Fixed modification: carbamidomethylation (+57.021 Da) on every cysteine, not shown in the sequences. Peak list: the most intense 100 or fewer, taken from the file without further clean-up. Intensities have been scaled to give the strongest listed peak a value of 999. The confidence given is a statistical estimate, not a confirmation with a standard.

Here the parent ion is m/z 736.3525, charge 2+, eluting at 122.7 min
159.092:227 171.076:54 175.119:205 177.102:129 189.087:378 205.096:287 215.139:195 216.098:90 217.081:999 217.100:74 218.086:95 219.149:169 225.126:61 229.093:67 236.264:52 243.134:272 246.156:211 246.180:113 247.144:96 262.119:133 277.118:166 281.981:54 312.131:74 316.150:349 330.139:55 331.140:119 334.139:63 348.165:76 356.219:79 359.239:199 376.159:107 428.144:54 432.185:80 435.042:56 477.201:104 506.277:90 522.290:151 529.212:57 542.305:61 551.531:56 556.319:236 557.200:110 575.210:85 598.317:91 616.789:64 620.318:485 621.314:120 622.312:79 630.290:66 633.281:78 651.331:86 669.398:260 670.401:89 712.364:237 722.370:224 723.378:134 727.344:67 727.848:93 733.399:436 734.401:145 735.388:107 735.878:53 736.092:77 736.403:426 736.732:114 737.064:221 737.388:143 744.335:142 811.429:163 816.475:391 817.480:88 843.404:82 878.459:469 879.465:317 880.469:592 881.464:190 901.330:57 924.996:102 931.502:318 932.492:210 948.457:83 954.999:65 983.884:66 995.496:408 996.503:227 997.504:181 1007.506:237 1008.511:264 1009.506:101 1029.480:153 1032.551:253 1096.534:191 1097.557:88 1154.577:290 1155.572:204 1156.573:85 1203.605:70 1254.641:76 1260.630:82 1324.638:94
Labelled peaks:
- 175.119: y1
- 246.156: y2
- 359.239: y3
- 506.277: y4
- 620.318: y5
- 733.399: y6
- 880.469: y7
- 995.496: y8
- 1096.534: y9
- 1324.638: y12
- 205.096: b2
- 262.119: b3
- 376.159: b4
- 477.201: b5
- 556.319: y5-CH4SO
- 816.475: y7-CH4SO
- 931.502: y8-CH4SO
- 1032.551: y9-CH4SO
- 1203.605: y11-CH4SO
- 1260.630: y12-CH4SO
- 575.210: b6-NH3
- 177.102: a2
- 348.165: a4
- 727.344: p-H2O^2+
- 727.848: p-NH3^2+
- 229.093: internal GGN
- 330.139: internal GGNT
- 734.401: y6 M+1
- 817.480: y7-CH4SO M+1
- 881.464: y7 M+1
- 996.503: y8 M+1
- 997.504: y8 M+2
Sequence: FGGNTDFLNM(ox)LAR (99%)
Mods: oxidation on M10 | Elemental formula: C64H98N18O20S | Calculated monoisotopic mass: 1470.6925 Da | Error: -1.4 ppm | Matched intensity: 38% | Bonds covered: 12 of 12 | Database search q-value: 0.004 | Protein: Inositol-3-phosphate synthase (ENJ61_05275, A0A7C5L9K3) | Specificity: one end was not made by the enzyme

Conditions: The origin of the sample is Aquifex aeolicus. Recorded for this sample: strain: VF5; material: cells; medium: SME mineral medium with H2/CO2 and thiosulfate; time: late exponential phase; extract: soluble fraction. The protease used was trypsin. Recorded with HCD fragmentation (instrument: Q Exactive).